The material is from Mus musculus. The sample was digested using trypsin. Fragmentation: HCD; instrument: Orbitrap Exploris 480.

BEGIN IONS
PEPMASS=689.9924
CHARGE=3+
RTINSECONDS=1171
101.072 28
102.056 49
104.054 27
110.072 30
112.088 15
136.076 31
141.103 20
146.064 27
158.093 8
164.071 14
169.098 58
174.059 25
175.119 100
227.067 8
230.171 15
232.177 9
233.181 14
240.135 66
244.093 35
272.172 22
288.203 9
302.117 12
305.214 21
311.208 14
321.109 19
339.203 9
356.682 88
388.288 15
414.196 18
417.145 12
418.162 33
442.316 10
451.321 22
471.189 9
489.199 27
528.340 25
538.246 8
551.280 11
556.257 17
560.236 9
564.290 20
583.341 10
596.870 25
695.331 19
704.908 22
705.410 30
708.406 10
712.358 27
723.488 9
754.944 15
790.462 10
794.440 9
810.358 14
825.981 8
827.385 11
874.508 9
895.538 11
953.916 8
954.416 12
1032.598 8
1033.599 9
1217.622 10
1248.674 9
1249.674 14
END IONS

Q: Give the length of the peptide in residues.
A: 13 residues.

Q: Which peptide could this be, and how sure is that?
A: (+42.01)-MQDYNK(+304.21)DDMSYRR
Confidence in the match: almost certain

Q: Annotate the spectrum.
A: 101.072 immonium Q; 104.054 immonium M; 112.088 immonium R-NH3; 136.076 immonium Y; 146.064 a1; 158.093 y1-NH3; 174.059 b1; 175.119 y1; 302.117 b2; 305.214 tag ion; 356.682 y5(2+); 414.196 y6(2+); 417.145 b3; 538.246 int(MSYR); 551.280 y10(3+); 564.290 y4-NH3; 695.331 y5-NH3; 712.358 y5; 810.358 y6-NH3; 827.385 y6